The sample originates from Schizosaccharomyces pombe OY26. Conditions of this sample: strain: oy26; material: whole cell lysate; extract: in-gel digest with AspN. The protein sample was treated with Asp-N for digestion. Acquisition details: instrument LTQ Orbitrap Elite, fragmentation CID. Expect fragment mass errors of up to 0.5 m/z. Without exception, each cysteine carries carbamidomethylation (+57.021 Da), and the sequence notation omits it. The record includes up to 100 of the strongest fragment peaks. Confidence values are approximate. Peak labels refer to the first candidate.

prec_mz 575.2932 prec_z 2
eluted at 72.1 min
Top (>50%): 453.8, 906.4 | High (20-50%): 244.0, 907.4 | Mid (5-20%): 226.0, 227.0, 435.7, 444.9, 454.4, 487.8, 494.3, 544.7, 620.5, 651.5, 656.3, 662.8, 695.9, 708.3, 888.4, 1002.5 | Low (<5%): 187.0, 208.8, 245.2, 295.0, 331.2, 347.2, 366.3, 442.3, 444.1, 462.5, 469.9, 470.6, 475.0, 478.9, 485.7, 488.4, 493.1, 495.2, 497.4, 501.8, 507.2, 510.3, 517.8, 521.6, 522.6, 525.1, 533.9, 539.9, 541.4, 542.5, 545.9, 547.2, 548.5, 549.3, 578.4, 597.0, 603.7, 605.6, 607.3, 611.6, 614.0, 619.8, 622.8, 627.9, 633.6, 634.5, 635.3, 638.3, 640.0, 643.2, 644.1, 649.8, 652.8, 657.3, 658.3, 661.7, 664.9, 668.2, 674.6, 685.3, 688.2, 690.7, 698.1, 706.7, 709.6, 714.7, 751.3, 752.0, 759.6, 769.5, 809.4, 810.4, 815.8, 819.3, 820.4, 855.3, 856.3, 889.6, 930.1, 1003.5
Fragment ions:
mz,ion
295.0,y2 +FE
494.3,y4 +KA
607.3,y5 +I
708.3,y6 +T
809.4,y7 +T
906.4,y8 +P
453.8,y8^2
244.0,b2 +DQ
656.3,b6
1002.5,b9 +KAF
888.4,y8-H2O
444.9,y8-H2O^2
226.0,b2-H2O
638.3,b6-H2O
495.2,y4 13C
657.3,b6 13C
810.4,y7 13C
889.6,y8-H2O 13C
907.4,y8 13C
1003.5,b9 13C
Proposed peptide: DQPTTIKAFE, very strong, 99%
PTMs: none; Elemental formula: C51H80N12O18; Precursor error: +0.4 ppm; Matched intensity: 59%; Backbone bonds with an ion: 7 of 9; Source protein: Fimbrin (fim1, O59945); Organism: Schizosaccharomyces pombe; Measured neutral mass: 1148.572 Da; Order not shown by the fragments: D1-Q2, K7-A8